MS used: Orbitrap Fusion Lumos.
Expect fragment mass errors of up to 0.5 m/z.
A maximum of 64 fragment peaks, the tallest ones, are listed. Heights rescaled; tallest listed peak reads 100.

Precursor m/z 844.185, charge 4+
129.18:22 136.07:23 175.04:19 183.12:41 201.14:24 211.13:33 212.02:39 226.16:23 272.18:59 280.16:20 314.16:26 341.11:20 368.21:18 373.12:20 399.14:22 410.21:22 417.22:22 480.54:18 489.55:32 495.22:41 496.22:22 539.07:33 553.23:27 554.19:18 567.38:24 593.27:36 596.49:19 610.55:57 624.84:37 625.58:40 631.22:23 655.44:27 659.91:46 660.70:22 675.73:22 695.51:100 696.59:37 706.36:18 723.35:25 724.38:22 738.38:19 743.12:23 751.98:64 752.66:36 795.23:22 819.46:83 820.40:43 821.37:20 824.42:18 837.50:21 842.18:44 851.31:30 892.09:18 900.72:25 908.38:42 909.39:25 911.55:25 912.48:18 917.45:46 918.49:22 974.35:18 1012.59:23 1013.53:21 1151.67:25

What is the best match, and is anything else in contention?
ELPSRPDGVMHVALPTVFTPLAQPNLPGS[+79.9663]PR
ID confidence: 0.99

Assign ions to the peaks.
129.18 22 ?
136.07 23 ?
175.04 19 y1
183.12 41 ?
201.14 24 ?
211.13 33 ?
212.02 39 ?
226.16 23 ?
272.18 59 y2
280.16 20 ?
314.16 26 ?
341.11 20 y3-H3PO4 or b6 2+
368.21 18 ?
373.12 20 ?
399.14 22 ?
410.21 22 ?
417.22 22 ?
480.54 18 ?
489.55 32 ?
495.22 41 y5-H3PO4
496.22 22 ?
539.07 33 ?
553.23 27 ?
554.19 18 ?
567.38 24 ?
593.27 36 y5
596.49 19 ?
610.55 57 b11 2+
624.84 37 ?
625.58 40 ?
631.22 23 ?
655.44 27 ?
659.91 46 b12 2+
660.70 22 ?
675.73 22 ?
695.51 100 b13 2+
696.59 37 ?
706.36 18 y6
723.35 25 ?
724.38 22 ?
738.38 19 ?
743.12 23 ?
751.98 64 b14 2+
752.66 36 ?
795.23 22 b7
819.46 83 ?
820.40 43 ?
821.37 20 ?
824.42 18 a8
837.50 21 y15 2+
842.18 44 ?
851.31 30 b16 2+
892.09 18 ?
900.72 25 b17 2+
908.38 42 ?
909.39 25 ?
911.55 25 ?
912.48 18 ?
917.45 46 y8
918.49 22 y8 M+1
974.35 18 b18 2+
1012.59 23 ?
1013.53 21 ?
1151.67 25 ?

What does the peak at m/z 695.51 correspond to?
The identity of the m/z 695.51 peak is b13 2+: the first 13 residues (ELPSRPDGVMHVA), charge 2+.

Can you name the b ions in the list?
b7, b11, b12, b13, b14, b16, b17 and b18.